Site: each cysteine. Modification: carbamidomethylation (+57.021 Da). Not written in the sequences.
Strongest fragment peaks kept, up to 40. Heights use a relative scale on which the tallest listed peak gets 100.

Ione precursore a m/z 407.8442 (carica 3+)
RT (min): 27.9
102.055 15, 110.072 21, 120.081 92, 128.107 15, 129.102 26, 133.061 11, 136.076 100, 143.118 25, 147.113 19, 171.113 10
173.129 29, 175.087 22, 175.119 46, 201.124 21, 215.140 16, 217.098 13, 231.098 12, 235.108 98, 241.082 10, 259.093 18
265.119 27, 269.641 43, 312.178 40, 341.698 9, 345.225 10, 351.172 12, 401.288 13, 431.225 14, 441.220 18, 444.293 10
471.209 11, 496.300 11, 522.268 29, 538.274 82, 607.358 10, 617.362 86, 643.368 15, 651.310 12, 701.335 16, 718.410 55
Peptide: DFEEYPEHR
Confidence: 99%
Mods: none | Molecular formula: C54H72N14O19 | Mass error: +0.8 ppm | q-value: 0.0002 | From protein: Exportin-1 (Xpo1, Q6P5F9) | Position in protein: 837-845
Assigned peaks: 102.06 = imm(E), 110.07 = imm(H), 120.08 = imm(F), 136.08 = imm(Y), 175.12 = y1, 231.10 = internal EE-CO, 235.11 = a2, 241.08 = internal EE-H2O, 259.09 = internal EE, 269.64 = y4^2, 312.18 = y2, 351.17 = y5^2, 441.22 = y3, 471.21 = y7-H2O^2, 538.27 = y4, 701.34 = y5

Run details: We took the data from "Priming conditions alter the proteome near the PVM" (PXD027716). This one is from Mus musculus. Recorded for this sample: strain: T. gondii ME49 expressing GFP and luciferase; material: bone marrow-derived dendritic cells; treatment: Toxoplasma gondii infection; time: 2 h post-infection. Protein digestion was performed with trypsin. Tandem mass spectra were obtained on Q Exactive HF by means of HCD fragmentation.